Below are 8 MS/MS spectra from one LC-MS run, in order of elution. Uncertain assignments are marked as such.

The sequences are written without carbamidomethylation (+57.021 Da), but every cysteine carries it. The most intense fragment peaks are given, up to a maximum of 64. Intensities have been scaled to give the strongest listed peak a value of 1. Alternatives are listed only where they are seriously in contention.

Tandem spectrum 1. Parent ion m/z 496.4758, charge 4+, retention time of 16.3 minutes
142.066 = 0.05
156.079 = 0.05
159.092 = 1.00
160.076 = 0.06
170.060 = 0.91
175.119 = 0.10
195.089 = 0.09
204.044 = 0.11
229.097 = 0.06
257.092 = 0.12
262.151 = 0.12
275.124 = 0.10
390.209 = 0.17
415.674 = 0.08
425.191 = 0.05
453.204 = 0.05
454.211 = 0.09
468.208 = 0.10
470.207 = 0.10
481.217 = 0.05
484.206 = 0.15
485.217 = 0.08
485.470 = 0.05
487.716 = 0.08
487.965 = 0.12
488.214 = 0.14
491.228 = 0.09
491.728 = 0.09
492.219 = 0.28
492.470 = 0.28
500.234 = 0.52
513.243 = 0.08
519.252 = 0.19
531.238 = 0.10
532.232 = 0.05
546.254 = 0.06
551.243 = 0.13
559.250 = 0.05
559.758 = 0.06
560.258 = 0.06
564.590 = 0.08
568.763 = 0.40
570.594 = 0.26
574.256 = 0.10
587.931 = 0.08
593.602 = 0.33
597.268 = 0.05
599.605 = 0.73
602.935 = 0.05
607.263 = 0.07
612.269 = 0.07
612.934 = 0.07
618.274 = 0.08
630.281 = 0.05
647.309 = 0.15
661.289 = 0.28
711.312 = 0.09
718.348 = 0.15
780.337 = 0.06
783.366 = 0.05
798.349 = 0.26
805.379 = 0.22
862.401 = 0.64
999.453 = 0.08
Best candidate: WSGSASR[Deamidated]NHHGSAQEQSR - 65%; WSGSASRN[Deamidated]HHGSAQEQSR - 30%
Protein match: Filaggrin (FLG, P20930)
Location: 637-654
Peak annotations, taking the likeliest candidate:
142.066 = 0.05 = none
156.079 = 0.05 = none
159.092 = 1.00 = W immonium
160.076 = 0.06 = none
170.060 = 0.91 = none
175.119 = 0.10 = y1
195.089 = 0.09 = int HG
204.044 = 0.11 = none
229.097 = 0.06 = none
257.092 = 0.12 = none
262.151 = 0.12 = y2
275.124 = 0.10 = int HH
390.209 = 0.17 = y3
415.674 = 0.08 = b8-NH3²⁺
425.191 = 0.05 = none
453.204 = 0.05 = none
454.211 = 0.09 = none
468.208 = 0.10 = none
470.207 = 0.10 = none
481.217 = 0.05 = none
484.206 = 0.15 = b9-NH3²⁺
485.217 = 0.08 = none
485.470 = 0.05 = none
487.716 = 0.08 = none
487.965 = 0.12 = none
488.214 = 0.14 = none
491.228 = 0.09 = y9-H2O²⁺
491.728 = 0.09 = y9-H2O²⁺ isotope
492.219 = 0.28 = parent-NH3⁴⁺
492.470 = 0.28 = parent-NH3⁴⁺ isotope
500.234 = 0.52 = y9²⁺
513.243 = 0.08 = none
519.252 = 0.19 = y4
531.238 = 0.10 = none
532.232 = 0.05 = none
546.254 = 0.06 = int R[Deamidated]NHH
551.243 = 0.13 = none
559.250 = 0.05 = none
559.758 = 0.06 = y10-H2O²⁺
560.258 = 0.06 = y10-H2O²⁺ isotope
564.590 = 0.08 = none
568.763 = 0.40 = y10²⁺
570.594 = 0.26 = y16³⁺
574.256 = 0.10 = none
587.931 = 0.08 = none
593.602 = 0.33 = none
597.268 = 0.05 = none
599.605 = 0.73 = y17³⁺
602.935 = 0.05 = none
607.263 = 0.07 = none
612.269 = 0.07 = none
612.934 = 0.07 = none
618.274 = 0.08 = none
630.281 = 0.05 = y5-NH3
647.309 = 0.15 = y5
661.289 = 0.28 = none
711.312 = 0.09 = none
718.348 = 0.15 = y6
780.337 = 0.06 = none
783.366 = 0.05 = y14²⁺
798.349 = 0.26 = none
805.379 = 0.22 = y7
862.401 = 0.64 = y8
999.453 = 0.08 = y9

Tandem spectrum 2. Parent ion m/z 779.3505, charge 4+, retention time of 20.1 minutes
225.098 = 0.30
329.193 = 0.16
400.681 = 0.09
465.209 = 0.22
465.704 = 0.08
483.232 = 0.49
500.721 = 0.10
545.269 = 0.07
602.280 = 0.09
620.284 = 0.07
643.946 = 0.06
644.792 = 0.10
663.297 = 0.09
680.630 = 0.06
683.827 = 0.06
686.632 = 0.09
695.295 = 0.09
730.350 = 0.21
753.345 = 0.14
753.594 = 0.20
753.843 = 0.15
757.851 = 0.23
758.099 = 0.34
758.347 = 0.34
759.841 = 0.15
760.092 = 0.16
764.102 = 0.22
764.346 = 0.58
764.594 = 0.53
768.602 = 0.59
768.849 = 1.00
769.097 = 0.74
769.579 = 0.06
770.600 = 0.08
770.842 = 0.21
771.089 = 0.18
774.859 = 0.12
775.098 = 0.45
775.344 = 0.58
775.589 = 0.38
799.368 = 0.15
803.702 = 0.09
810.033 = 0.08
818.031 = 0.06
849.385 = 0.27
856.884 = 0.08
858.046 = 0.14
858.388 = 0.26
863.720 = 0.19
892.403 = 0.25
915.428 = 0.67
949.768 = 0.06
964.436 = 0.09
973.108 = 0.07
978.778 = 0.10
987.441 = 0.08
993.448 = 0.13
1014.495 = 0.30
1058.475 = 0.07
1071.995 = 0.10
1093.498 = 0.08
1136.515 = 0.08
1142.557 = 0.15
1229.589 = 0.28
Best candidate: HSGSRHHEASSRADSSGHSQVGQGQSEGPR via the M+2 peak - 90%
Elemental formula: C121H190N50O48
Calculated mass: 3111.3964 Da
Cleavages seen: 13 of 29
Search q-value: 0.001
Protein match: Filaggrin (FLG, P20930)
Location: 2529-2558
Order taken from the database: H1-S2, G3-H7, E8-R12, S15-G17, G22-Q23, G24-Q25, S26-E27, G28-R30
Peak annotations:
225.098 = 0.30 = b2
329.193 = 0.16 = y3
400.681 = 0.09 = none
465.209 = 0.22 = none
465.704 = 0.08 = none
483.232 = 0.49 = none
500.721 = 0.10 = none
545.269 = 0.07 = y5
602.280 = 0.09 = none
620.284 = 0.07 = none
643.946 = 0.06 = none
644.792 = 0.10 = none
663.297 = 0.09 = none
680.630 = 0.06 = none
683.827 = 0.06 = y13²⁺
686.632 = 0.09 = none
695.295 = 0.09 = none
730.350 = 0.21 = y7
753.345 = 0.14 = none
753.594 = 0.20 = none
753.843 = 0.15 = none
757.851 = 0.23 = none
758.099 = 0.34 = none
758.347 = 0.34 = b14²⁺
759.841 = 0.15 = none
760.092 = 0.16 = none
764.102 = 0.22 = none
764.346 = 0.58 = none
764.594 = 0.53 = none
768.602 = 0.59 = none
768.849 = 1.00 = none
769.097 = 0.74 = none
769.579 = 0.06 = none
770.600 = 0.08 = none
770.842 = 0.21 = none
771.089 = 0.18 = none
774.859 = 0.12 = none
775.098 = 0.45 = none
775.344 = 0.58 = none
775.589 = 0.38 = none
799.368 = 0.15 = b7
803.702 = 0.09 = none
810.033 = 0.08 = none
818.031 = 0.06 = none
849.385 = 0.27 = none
856.884 = 0.08 = y17²⁺
858.046 = 0.14 = none
858.388 = 0.26 = none
863.720 = 0.19 = none
892.403 = 0.25 = y18²⁺
915.428 = 0.67 = y9
949.768 = 0.06 = none
964.436 = 0.09 = none
973.108 = 0.07 = none
978.778 = 0.10 = none
987.441 = 0.08 = none
993.448 = 0.13 = none
1014.495 = 0.30 = y10
1058.475 = 0.07 = none
1071.995 = 0.10 = none
1093.498 = 0.08 = none
1136.515 = 0.08 = none
1142.557 = 0.15 = y11
1229.589 = 0.28 = y12

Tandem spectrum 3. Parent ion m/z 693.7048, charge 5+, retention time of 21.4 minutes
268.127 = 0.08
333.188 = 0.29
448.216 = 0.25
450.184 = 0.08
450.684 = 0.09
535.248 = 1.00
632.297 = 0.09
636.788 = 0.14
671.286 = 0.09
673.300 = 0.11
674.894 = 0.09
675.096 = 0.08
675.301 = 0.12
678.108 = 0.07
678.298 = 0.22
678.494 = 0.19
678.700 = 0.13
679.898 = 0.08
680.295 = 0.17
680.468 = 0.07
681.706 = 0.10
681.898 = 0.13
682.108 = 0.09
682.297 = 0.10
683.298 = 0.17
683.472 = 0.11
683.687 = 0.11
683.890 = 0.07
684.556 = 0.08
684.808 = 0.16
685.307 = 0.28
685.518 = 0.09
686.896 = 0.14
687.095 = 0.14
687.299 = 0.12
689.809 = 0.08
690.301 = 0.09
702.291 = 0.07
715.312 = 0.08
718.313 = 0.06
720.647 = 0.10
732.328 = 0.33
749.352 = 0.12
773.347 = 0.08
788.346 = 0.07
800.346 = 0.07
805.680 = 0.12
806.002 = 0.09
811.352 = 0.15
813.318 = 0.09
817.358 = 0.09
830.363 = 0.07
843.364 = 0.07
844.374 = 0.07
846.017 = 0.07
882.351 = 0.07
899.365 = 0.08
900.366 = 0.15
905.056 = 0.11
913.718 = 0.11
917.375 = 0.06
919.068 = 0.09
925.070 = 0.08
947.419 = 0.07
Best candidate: QGSHYEQSVDRSGHSGSHHSHTTSQ[Deamidated]GRSDASR via the M+1 peak - 70%; QGSHYEQSVDRSGHSGSHHSHTTSQGRSDASR via the M+2 peak - 20%
Protein match: Filaggrin (FLG, P20930)
Location: 3446-3477
Peak annotations, taking the likeliest candidate:
268.127 = 0.08 = y5²⁺
333.188 = 0.29 = y3
448.216 = 0.25 = y4
450.184 = 0.08 = b8-H2O²⁺
450.684 = 0.09 = b8-H2O²⁺ isotope
535.248 = 1.00 = y5
632.297 = 0.09 = none
636.788 = 0.14 = none
671.286 = 0.09 = none
673.300 = 0.11 = none
674.894 = 0.09 = none
675.096 = 0.08 = none
675.301 = 0.12 = none
678.108 = 0.07 = none
678.298 = 0.22 = y19³⁺
678.494 = 0.19 = none
678.700 = 0.13 = none
679.898 = 0.08 = none
680.295 = 0.17 = none
680.468 = 0.07 = none
681.706 = 0.10 = none
681.898 = 0.13 = none
682.108 = 0.09 = none
682.297 = 0.10 = none
683.298 = 0.17 = none
683.472 = 0.11 = none
683.687 = 0.11 = none
683.890 = 0.07 = none
684.556 = 0.08 = none
684.808 = 0.16 = none
685.307 = 0.28 = none
685.518 = 0.09 = none
686.896 = 0.14 = none
687.095 = 0.14 = none
687.299 = 0.12 = none
689.809 = 0.08 = none
690.301 = 0.09 = none
702.291 = 0.07 = b6
715.312 = 0.08 = none
718.313 = 0.06 = none
720.647 = 0.10 = none
732.328 = 0.33 = none
749.352 = 0.12 = none
773.347 = 0.08 = none
788.346 = 0.07 = none
800.346 = 0.07 = b22³⁺
805.680 = 0.12 = none
806.002 = 0.09 = none
811.352 = 0.15 = none
813.318 = 0.09 = b7-NH3
817.358 = 0.09 = none
830.363 = 0.07 = none
843.364 = 0.07 = none
844.374 = 0.07 = none
846.017 = 0.07 = none
882.351 = 0.07 = none
899.365 = 0.08 = b8-H2O
900.366 = 0.15 = b8-H2O isotope
905.056 = 0.11 = none
913.718 = 0.11 = none
917.375 = 0.06 = b8
919.068 = 0.09 = none
925.070 = 0.08 = b26³⁺
947.419 = 0.07 = y9-NH3

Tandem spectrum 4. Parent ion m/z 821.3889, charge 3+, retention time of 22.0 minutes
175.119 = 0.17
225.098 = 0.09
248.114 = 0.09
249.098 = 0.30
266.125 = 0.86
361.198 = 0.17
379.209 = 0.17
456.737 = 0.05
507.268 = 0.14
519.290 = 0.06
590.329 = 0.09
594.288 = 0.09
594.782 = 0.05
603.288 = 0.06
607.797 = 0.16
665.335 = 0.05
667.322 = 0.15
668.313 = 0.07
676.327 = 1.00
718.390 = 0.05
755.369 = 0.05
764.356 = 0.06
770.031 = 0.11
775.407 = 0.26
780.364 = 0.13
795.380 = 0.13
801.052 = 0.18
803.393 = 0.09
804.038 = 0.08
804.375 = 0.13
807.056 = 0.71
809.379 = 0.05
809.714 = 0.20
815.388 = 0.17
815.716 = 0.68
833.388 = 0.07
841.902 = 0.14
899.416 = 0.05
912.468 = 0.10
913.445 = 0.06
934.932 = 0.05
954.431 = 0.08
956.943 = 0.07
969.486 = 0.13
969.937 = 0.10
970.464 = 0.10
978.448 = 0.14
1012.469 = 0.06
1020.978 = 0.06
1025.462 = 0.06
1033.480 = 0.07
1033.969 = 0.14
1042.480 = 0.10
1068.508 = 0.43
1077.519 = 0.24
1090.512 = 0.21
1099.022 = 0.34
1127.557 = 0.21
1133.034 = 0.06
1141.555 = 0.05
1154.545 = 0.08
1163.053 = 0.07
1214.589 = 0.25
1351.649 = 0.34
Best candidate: HQLQSADSSR[Deamidated]HSGTGHGQASSAVR - 90%
Elemental formula: C97H156N38O38
Calculated mass: 2461.1443 Da
Precursor mass error: +0.2 ppm
Cleavages seen: 18 of 23
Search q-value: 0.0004
Protein match: Filaggrin (FLG, P20930)
Location: 712-735
Order taken from the database: G13-T14, S20-V23
Peak annotations:
175.119 = 0.17 = y1
225.098 = 0.09 = int HS
248.114 = 0.09 = b2-H2O
249.098 = 0.30 = b2-NH3
266.125 = 0.86 = b2
361.198 = 0.17 = b3-H2O
379.209 = 0.17 = b3
456.737 = 0.05 = y9²⁺
507.268 = 0.14 = b4
519.290 = 0.06 = y5
590.329 = 0.09 = y6
594.288 = 0.09 = none
594.782 = 0.05 = none
603.288 = 0.06 = none
607.797 = 0.16 = y13²⁺
665.335 = 0.05 = b6
667.322 = 0.15 = y14-H2O²⁺
668.313 = 0.07 = b12²⁺
676.327 = 1.00 = y14²⁺
718.390 = 0.05 = y7
755.369 = 0.05 = none
764.356 = 0.06 = none
770.031 = 0.11 = none
775.407 = 0.26 = y8
780.364 = 0.13 = b7
795.380 = 0.13 = none
801.052 = 0.18 = none
803.393 = 0.09 = none
804.038 = 0.08 = none
804.375 = 0.13 = none
807.056 = 0.71 = none
809.379 = 0.05 = none
809.714 = 0.20 = none
815.388 = 0.17 = parent-H2O³⁺
815.716 = 0.68 = parent-NH3³⁺
833.388 = 0.07 = y17-NH3²⁺
841.902 = 0.14 = y17²⁺
899.416 = 0.05 = y18²⁺
912.468 = 0.10 = y9
913.445 = 0.06 = none
934.932 = 0.05 = y19²⁺
954.431 = 0.08 = b9
956.943 = 0.07 = none
969.486 = 0.13 = y10
969.937 = 0.10 = y20-NH3²⁺
970.464 = 0.10 = none
978.448 = 0.14 = y20²⁺
1012.469 = 0.06 = none
1020.978 = 0.06 = none
1025.462 = 0.06 = none
1033.480 = 0.07 = y21-H2O²⁺
1033.969 = 0.14 = y21-NH3²⁺
1042.480 = 0.10 = y21²⁺
1068.508 = 0.43 = none
1077.519 = 0.24 = none
1090.512 = 0.21 = y22-NH3²⁺
1099.022 = 0.34 = y22²⁺
1127.557 = 0.21 = y12
1133.034 = 0.06 = none
1141.555 = 0.05 = none
1154.545 = 0.08 = y23-NH3²⁺
1163.053 = 0.07 = y23²⁺
1214.589 = 0.25 = y13
1351.649 = 0.34 = y14

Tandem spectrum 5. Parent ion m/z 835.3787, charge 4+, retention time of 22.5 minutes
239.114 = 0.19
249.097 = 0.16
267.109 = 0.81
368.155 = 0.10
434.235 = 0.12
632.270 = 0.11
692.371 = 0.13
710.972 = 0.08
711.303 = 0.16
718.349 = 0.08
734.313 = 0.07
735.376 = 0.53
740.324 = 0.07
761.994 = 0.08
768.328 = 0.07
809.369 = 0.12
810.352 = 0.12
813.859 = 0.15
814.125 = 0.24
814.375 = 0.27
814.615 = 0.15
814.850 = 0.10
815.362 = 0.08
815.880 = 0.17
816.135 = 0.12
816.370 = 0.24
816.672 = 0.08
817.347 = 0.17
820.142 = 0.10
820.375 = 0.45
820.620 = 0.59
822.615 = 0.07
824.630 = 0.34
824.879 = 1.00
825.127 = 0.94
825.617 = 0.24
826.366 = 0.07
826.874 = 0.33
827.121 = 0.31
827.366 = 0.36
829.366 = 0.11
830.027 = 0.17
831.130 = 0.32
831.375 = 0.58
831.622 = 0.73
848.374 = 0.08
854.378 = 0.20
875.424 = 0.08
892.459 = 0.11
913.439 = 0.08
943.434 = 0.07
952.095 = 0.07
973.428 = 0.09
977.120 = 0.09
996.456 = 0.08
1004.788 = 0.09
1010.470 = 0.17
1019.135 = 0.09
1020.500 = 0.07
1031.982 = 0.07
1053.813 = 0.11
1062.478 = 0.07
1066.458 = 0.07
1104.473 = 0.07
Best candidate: HETTYGQTGEATGHGHSGHGQ[Deamidated]STQRGSRTTGR via the M+1 peak - 35%; HETTYGQTGEATGHGHSGHGQSTQ[Deamidated]RGSRTTGR via the M+1 peak - 25%; HETTYGQTGEATGHGHSGHGQSTQRGSRTTGR via the M+2 peak - 20%
Protein match: Filaggrin-2 (FLG2, Q5D862)
Location: 1388-1419
Peak annotations, taking the likeliest candidate:
239.114 = 0.19 = a2
249.097 = 0.16 = b2-H2O
267.109 = 0.81 = b2
368.155 = 0.10 = b3
434.235 = 0.12 = y4
632.270 = 0.11 = b5
692.371 = 0.13 = none
710.972 = 0.08 = none
711.303 = 0.16 = b21³⁺
718.349 = 0.08 = none
734.313 = 0.07 = none
735.376 = 0.53 = none
740.324 = 0.07 = none
761.994 = 0.08 = none
768.328 = 0.07 = none
809.369 = 0.12 = none
810.352 = 0.12 = none
813.859 = 0.15 = none
814.125 = 0.24 = none
814.375 = 0.27 = none
814.615 = 0.15 = none
814.850 = 0.10 = none
815.362 = 0.08 = none
815.880 = 0.17 = none
816.135 = 0.12 = none
816.370 = 0.24 = none
816.672 = 0.08 = b24³⁺
817.347 = 0.17 = b7
820.142 = 0.10 = none
820.375 = 0.45 = none
820.620 = 0.59 = none
822.615 = 0.07 = none
824.630 = 0.34 = none
824.879 = 1.00 = none
825.127 = 0.94 = none
825.617 = 0.24 = none
826.366 = 0.07 = none
826.874 = 0.33 = none
827.121 = 0.31 = none
827.366 = 0.36 = none
829.366 = 0.11 = none
830.027 = 0.17 = none
831.130 = 0.32 = none
831.375 = 0.58 = none
831.622 = 0.73 = none
848.374 = 0.08 = none
854.378 = 0.20 = none
875.424 = 0.08 = none
892.459 = 0.11 = none
913.439 = 0.08 = none
943.434 = 0.07 = none
952.095 = 0.07 = none
973.428 = 0.09 = b19²⁺
977.120 = 0.09 = none
996.456 = 0.08 = none
1004.788 = 0.09 = none
1010.470 = 0.17 = none
1019.135 = 0.09 = none
1020.500 = 0.07 = none
1031.982 = 0.07 = none
1053.813 = 0.11 = none
1062.478 = 0.07 = none
1066.458 = 0.07 = b21²⁺
1104.473 = 0.07 = b10

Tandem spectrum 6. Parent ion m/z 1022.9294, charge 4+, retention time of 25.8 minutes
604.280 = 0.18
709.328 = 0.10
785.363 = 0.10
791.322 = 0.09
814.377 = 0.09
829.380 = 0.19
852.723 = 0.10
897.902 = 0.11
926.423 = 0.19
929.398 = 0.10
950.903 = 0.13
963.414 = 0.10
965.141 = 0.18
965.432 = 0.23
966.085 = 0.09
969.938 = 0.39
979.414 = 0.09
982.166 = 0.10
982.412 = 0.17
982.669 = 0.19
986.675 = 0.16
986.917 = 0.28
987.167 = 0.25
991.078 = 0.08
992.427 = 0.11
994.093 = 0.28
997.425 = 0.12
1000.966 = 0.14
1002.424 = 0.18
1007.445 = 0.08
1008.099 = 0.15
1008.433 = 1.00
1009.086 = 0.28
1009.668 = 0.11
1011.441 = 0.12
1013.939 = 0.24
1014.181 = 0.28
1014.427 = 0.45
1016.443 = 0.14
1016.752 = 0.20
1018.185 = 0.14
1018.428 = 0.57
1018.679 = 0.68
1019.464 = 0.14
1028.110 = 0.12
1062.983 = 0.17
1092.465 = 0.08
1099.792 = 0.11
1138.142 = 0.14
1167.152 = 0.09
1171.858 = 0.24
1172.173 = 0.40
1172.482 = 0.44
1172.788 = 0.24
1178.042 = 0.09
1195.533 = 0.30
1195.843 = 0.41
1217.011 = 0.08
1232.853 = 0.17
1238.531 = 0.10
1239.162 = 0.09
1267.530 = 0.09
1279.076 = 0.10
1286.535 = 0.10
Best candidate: GSSGSQATDSEGHSEDSDTQSVSGHGQAGHHQQSHQESAR via the M+1 peak - 80%; GSSGSQATDSEGHSEDSDTQ[Deamidated]SVSGHGQAGHHQQSHQESAR - 10%
Protein match: Filaggrin (FLG, P20930)
Location: 741-780
Peak annotations, taking the likeliest candidate:
604.280 = 0.18 = y10²⁺
709.328 = 0.10 = y6-H2O
785.363 = 0.10 = y22³⁺
791.322 = 0.09 = b9
814.377 = 0.09 = y7
829.380 = 0.19 = y15²⁺
852.723 = 0.10 = y24³⁺
897.902 = 0.11 = y16²⁺
926.423 = 0.19 = y17²⁺
929.398 = 0.10 = none
950.903 = 0.13 = none
963.414 = 0.10 = none
965.141 = 0.18 = none
965.432 = 0.23 = none
966.085 = 0.09 = none
969.938 = 0.39 = y18²⁺
979.414 = 0.09 = none
982.166 = 0.10 = none
982.412 = 0.17 = none
982.669 = 0.19 = none
986.675 = 0.16 = none
986.917 = 0.28 = none
987.167 = 0.25 = none
991.078 = 0.08 = none
992.427 = 0.11 = none
994.093 = 0.28 = none
997.425 = 0.12 = none
1000.966 = 0.14 = none
1002.424 = 0.18 = none
1007.445 = 0.08 = none
1008.099 = 0.15 = none
1008.433 = 1.00 = none
1009.086 = 0.28 = none
1009.668 = 0.11 = none
1011.441 = 0.12 = none
1013.939 = 0.24 = none
1014.181 = 0.28 = none
1014.427 = 0.45 = none
1016.443 = 0.14 = none
1016.752 = 0.20 = none
1018.185 = 0.14 = parent-H2O⁴⁺
1018.428 = 0.57 = parent-NH3⁴⁺
1018.679 = 0.68 = parent-NH3⁴⁺ isotope
1019.464 = 0.14 = y19²⁺
1028.110 = 0.12 = none
1062.983 = 0.17 = y20²⁺
1092.465 = 0.08 = none
1099.792 = 0.11 = y31³⁺
1138.142 = 0.14 = y32³⁺
1167.152 = 0.09 = none
1171.858 = 0.24 = none
1172.173 = 0.40 = none
1172.482 = 0.44 = none
1172.788 = 0.24 = none
1178.042 = 0.09 = none
1195.533 = 0.30 = none
1195.843 = 0.41 = none
1217.011 = 0.08 = none
1232.853 = 0.17 = none
1238.531 = 0.10 = none
1239.162 = 0.09 = none
1267.530 = 0.09 = none
1279.076 = 0.10 = none
1286.535 = 0.10 = none

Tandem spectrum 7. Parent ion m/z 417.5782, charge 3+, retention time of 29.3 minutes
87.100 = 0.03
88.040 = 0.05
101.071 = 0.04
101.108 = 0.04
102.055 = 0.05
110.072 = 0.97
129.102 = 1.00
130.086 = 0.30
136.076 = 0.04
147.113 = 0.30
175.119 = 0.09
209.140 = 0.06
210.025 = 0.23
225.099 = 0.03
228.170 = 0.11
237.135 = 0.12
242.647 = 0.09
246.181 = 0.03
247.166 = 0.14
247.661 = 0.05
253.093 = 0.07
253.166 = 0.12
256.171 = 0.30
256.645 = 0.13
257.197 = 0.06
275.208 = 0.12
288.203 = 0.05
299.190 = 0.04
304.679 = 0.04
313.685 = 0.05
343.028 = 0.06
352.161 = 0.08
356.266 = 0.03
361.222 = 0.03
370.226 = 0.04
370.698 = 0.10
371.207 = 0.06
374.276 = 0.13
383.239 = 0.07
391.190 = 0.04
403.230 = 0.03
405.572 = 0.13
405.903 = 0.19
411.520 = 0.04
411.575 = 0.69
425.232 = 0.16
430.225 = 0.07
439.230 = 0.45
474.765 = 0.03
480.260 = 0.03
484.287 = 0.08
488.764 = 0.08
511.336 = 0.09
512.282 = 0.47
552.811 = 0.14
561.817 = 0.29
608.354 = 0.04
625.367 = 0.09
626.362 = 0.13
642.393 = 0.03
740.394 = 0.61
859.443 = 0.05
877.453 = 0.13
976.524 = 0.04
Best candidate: [Delta:H(2)C(2)]-LRSEIDHVKK - 80%
Peak annotations:
87.100 = 0.03 = none
88.040 = 0.05 = D immonium
101.071 = 0.04 = none
101.108 = 0.04 = K immonium
102.055 = 0.05 = E immonium
110.072 = 0.97 = H immonium
129.102 = 1.00 = y1-H2O
130.086 = 0.30 = y1-NH3
136.076 = 0.04 = none
147.113 = 0.30 = y1
175.119 = 0.09 = none
209.140 = 0.06 = int HV-CO
210.025 = 0.23 = none
225.099 = 0.03 = int DH-CO
228.170 = 0.11 = int VK
237.135 = 0.12 = int HV
242.647 = 0.09 = none
246.181 = 0.03 = none
247.166 = 0.14 = none
247.661 = 0.05 = y4-NH3²⁺
253.093 = 0.07 = int DH
253.166 = 0.12 = none
256.171 = 0.30 = y4²⁺
256.645 = 0.13 = b4²⁺
257.197 = 0.06 = y2-H2O
275.208 = 0.12 = y2
288.203 = 0.05 = none
299.190 = 0.04 = none
304.679 = 0.04 = none
313.685 = 0.05 = y5²⁺
343.028 = 0.06 = none
352.161 = 0.08 = int DHV
356.266 = 0.03 = y3-H2O
361.222 = 0.03 = y6-H2O²⁺
370.226 = 0.04 = y6²⁺
370.698 = 0.10 = b6²⁺
371.207 = 0.06 = none
374.276 = 0.13 = y3
383.239 = 0.07 = b3
391.190 = 0.04 = none
403.230 = 0.03 = none
405.572 = 0.13 = none
405.903 = 0.19 = none
411.520 = 0.04 = none
411.575 = 0.69 = parent-H2O³⁺
425.232 = 0.16 = none
430.225 = 0.07 = b7-H2O²⁺
439.230 = 0.45 = b7²⁺
474.765 = 0.03 = none
480.260 = 0.03 = int DHVK
484.287 = 0.08 = a4
488.764 = 0.08 = b8²⁺
511.336 = 0.09 = y4
512.282 = 0.47 = b4
552.811 = 0.14 = b9²⁺
561.817 = 0.29 = none
608.354 = 0.04 = y5-H2O
625.367 = 0.09 = b5
626.362 = 0.13 = y5
642.393 = 0.03 = none
740.394 = 0.61 = b6
859.443 = 0.05 = b7-H2O
877.453 = 0.13 = b7
976.524 = 0.04 = b8

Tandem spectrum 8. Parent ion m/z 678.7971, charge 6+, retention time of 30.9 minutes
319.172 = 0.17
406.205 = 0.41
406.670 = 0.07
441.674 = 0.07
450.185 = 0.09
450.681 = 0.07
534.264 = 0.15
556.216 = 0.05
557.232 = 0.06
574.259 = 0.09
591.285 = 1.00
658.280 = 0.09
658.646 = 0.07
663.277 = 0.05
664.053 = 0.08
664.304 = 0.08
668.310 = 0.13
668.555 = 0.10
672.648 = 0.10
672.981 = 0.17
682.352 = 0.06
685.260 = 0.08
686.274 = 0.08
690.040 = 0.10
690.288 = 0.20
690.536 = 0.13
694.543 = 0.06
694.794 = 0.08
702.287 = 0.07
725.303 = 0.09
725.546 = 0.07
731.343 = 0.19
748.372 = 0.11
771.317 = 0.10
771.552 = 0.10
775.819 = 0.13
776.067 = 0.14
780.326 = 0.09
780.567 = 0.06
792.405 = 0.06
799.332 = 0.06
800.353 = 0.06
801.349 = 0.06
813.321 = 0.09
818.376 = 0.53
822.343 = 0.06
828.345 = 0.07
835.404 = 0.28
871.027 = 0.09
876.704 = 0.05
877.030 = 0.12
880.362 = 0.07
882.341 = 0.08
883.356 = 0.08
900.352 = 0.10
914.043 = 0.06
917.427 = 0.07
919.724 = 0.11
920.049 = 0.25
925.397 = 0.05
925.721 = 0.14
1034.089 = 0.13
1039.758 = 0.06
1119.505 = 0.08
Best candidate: QGSHYEQSVDSSGHSGSHHSHTTSQERSDVSRGQ[Deamidated]SGSR via the M+1 peak - 45%; QGSHYEQSVDSSGHSGSHHSHTTSQERSDVSRGQSGSR via the M+2 peak - 5%; QGSHYEQSVDSSGHSGSHHSHTTSQ[Deamidated]ERSDVSRGQSGSR via the M+1 peak - 5%
Peak annotations, taking the likeliest candidate:
319.172 = 0.17 = y3
406.205 = 0.41 = y4
406.670 = 0.07 = b7-H2O²⁺
441.674 = 0.07 = none
450.185 = 0.09 = b8-H2O²⁺
450.681 = 0.07 = b8-NH3²⁺
534.264 = 0.15 = none
556.216 = 0.05 = b5-NH3
557.232 = 0.06 = b10-H2O²⁺
574.259 = 0.09 = y6-H2O
591.285 = 1.00 = none
658.280 = 0.09 = none
658.646 = 0.07 = none
663.277 = 0.05 = none
664.053 = 0.08 = none
664.304 = 0.08 = none
668.310 = 0.13 = none
668.555 = 0.10 = none
672.648 = 0.10 = none
672.981 = 0.17 = none
682.352 = 0.06 = none
685.260 = 0.08 = b6-NH3
686.274 = 0.08 = none
690.040 = 0.10 = none
690.288 = 0.20 = none
690.536 = 0.13 = none
694.543 = 0.06 = none
694.794 = 0.08 = none
702.287 = 0.07 = b6
725.303 = 0.09 = none
725.546 = 0.07 = none
731.343 = 0.19 = y7-NH3
748.372 = 0.11 = y7
771.317 = 0.10 = none
771.552 = 0.10 = none
775.819 = 0.13 = none
776.067 = 0.14 = none
780.326 = 0.09 = none
780.567 = 0.06 = none
792.405 = 0.06 = none
799.332 = 0.06 = none
800.353 = 0.06 = none
801.349 = 0.06 = none
813.321 = 0.09 = b7-NH3
818.376 = 0.53 = y8-NH3
822.343 = 0.06 = b16²⁺
828.345 = 0.07 = none
835.404 = 0.28 = y8
871.027 = 0.09 = none
876.704 = 0.05 = none
877.030 = 0.12 = none
880.362 = 0.07 = none
882.341 = 0.08 = none
883.356 = 0.08 = none
900.352 = 0.10 = b8-NH3
914.043 = 0.06 = none
917.427 = 0.07 = none
919.724 = 0.11 = none
920.049 = 0.25 = none
925.397 = 0.05 = none
925.721 = 0.14 = b26³⁺
1034.089 = 0.13 = none
1039.758 = 0.06 = none
1119.505 = 0.08 = y11-NH3

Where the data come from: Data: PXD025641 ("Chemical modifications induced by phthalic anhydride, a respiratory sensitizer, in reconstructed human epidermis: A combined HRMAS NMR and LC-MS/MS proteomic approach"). Source organism: Homo sapiens. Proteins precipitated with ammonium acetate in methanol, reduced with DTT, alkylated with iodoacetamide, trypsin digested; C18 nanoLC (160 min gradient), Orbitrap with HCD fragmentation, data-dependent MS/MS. Sample conditions: material: reconstructed human epidermis. The protein sample was treated with trypsin for digestion. Spectra were acquired on Q Exactive HF.